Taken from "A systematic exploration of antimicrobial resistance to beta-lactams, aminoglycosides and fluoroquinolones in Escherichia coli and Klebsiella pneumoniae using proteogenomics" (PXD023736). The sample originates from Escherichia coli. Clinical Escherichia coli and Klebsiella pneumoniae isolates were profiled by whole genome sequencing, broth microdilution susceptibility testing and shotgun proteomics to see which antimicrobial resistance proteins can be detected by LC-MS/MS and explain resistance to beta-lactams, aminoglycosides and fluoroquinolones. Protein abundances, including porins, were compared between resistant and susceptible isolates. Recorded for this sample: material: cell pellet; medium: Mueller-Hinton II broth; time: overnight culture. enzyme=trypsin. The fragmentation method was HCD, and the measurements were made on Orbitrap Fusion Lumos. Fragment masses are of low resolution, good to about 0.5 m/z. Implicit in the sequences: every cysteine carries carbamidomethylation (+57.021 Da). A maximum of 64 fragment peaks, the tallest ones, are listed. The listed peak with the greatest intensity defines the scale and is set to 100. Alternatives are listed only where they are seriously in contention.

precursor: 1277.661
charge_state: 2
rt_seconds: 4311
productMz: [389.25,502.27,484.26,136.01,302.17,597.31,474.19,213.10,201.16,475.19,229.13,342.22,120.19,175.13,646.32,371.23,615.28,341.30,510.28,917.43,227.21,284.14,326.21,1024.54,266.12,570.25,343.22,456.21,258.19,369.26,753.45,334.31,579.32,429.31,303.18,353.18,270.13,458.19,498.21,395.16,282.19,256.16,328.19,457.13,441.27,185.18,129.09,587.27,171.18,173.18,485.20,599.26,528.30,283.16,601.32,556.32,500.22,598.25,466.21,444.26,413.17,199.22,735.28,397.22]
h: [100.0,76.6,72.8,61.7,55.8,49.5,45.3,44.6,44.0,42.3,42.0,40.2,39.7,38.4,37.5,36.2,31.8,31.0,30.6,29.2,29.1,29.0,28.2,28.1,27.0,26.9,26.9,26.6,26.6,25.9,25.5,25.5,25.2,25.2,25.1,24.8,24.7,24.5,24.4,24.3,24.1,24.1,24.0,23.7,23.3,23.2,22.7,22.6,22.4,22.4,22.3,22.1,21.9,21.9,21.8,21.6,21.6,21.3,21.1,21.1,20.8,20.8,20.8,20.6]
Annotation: 284.14 = y2 | 474.19 = y3 | 646.32 = y5 | 917.43 = y8 | 175.13 = b2 | 389.25 = b4 | 502.27 = b5 | 615.28 = b6 | 129.09 = y1-H2O | 266.12 = y2-H2O | 456.21 = y3-H2O | 256.16 = b3-H2O | 371.23 = b4-H2O | 484.26 = b5-H2O | 597.31 = b6-H2O | 587.27 = a6 | 485.20 = b5-H2O M+1 | 598.25 = b6-H2O M+1
Interpretation: SSVDILVPDLPESVADATVATW(kyn)HK
Est. probability: 35%
Could also be: something unlisted (prob. 65%)
Measured neutral mass: 2553.307 Da